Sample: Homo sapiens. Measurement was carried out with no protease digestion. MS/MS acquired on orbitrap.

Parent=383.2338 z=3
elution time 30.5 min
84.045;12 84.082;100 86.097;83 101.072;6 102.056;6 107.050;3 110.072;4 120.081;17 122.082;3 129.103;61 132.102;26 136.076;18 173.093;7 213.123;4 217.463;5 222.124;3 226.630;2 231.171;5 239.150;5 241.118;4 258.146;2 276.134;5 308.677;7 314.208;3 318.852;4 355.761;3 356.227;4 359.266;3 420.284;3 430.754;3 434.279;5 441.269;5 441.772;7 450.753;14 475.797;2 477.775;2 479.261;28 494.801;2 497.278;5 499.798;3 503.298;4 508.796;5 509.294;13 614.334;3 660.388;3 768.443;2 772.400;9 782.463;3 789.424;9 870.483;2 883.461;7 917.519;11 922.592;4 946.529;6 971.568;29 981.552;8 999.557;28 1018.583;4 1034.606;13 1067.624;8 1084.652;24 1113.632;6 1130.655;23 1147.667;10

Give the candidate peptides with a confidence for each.
KEKQFQKVI
Reliability: firm

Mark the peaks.
132.102 y1 | 231.171 y2 | 359.266 y3 | 258.146 b2 | 789.424 b6 | 917.519 b7 | 508.796 b8++ | 241.118 b2-NH3 | 497.278 b4-NH3 | 772.400 b6-NH3 | 450.753 b7-NH3++ | 999.557 b8-NH3 | 499.798 b8-H2O++ | 356.227 QKV internal | 503.298 FQKV internal | 84.045 imm(E-H2O) | 84.082 imm(K-NH3) | 86.097 imm(L/I) | 101.072 imm(Q) | 102.056 imm(E) | 120.081 imm(F)